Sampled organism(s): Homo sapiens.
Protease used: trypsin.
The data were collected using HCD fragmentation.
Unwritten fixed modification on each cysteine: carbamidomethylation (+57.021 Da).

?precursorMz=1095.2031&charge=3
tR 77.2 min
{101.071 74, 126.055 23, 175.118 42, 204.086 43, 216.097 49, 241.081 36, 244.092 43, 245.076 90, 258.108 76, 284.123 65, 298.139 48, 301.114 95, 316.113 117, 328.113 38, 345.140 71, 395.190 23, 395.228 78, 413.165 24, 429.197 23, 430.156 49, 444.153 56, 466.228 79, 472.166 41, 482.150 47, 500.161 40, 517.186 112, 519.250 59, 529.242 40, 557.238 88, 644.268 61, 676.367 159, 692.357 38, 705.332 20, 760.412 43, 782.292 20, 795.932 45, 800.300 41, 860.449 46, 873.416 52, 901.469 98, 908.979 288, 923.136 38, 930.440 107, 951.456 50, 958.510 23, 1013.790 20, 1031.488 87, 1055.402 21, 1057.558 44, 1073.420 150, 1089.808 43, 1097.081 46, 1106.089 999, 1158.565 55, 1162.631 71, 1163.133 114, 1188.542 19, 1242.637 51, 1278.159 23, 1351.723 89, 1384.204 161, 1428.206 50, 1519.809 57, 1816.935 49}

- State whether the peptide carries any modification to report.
  No modification to report.

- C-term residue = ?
  K = lysine.

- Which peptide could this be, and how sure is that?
  1) GDQESPDACLPPTVPEAPAPPQKPLNSQSQK (confidence 0.99)

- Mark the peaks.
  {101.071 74 Q immonium, 126.055 23 none, 175.118 42 none, 204.086 43 none, 216.097 49 internal SQ, 241.081 36 none, 244.092 43 internal DQ, 245.076 90 none, 258.108 76 internal QE, 284.123 65 internal PDA, 298.139 48 internal PEA, 301.114 95 b_3, 316.113 117 none, 328.113 38 none, 345.140 71 internal QES, 395.190 23 internal PEAP, 395.228 78 internal PPTV, 413.165 24 none, 429.197 23 none, 430.156 49 b_4, 444.153 56 internal PDAC, 466.228 79 internal PEAPA, 472.166 41 none, 482.150 47 none, 500.161 40 b_5-NH3, 517.186 112 b_5, 519.250 59 none, 529.242 40 none, 557.238 88 internal PDACL, 644.268 61 none, 676.367 159 y_12++, 692.357 38 none, 705.332 20 none, 760.412 43 y_14++, 782.292 20 b_8-H2O, 795.932 45 y_15++, 800.300 41 b_8, 860.449 46 y_16++, 873.416 52 none, 901.469 98 y_8, 908.979 288 y_17++, 923.136 38 none, 930.440 107 none, 951.456 50 none, 958.510 23 y_18++, 1013.790 20 none, 1031.488 87 none, 1055.402 21 b_10-H2O, 1057.558 44 y_20++, 1073.420 150 b_10, 1089.808 43 none, 1097.081 46 y_21-H2O++, 1106.089 999 y_21++, 1158.565 55 none, 1162.631 71 y_22++, 1163.133 114 y_22++ isotope, 1188.542 19 none, 1242.637 51 y_23++, 1278.159 23 y_24++, 1351.723 89 y_12, 1384.204 161 y_26++, 1428.206 50 none, 1519.809 57 y_14, 1816.935 49 y_17}

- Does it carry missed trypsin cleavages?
  Missed cleavages: none.

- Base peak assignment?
  That's y_21++ at m/z 1106.089, in other words the last 21 residues (PPTVPEAPAPPQKPLNSQSQK), charge 2+.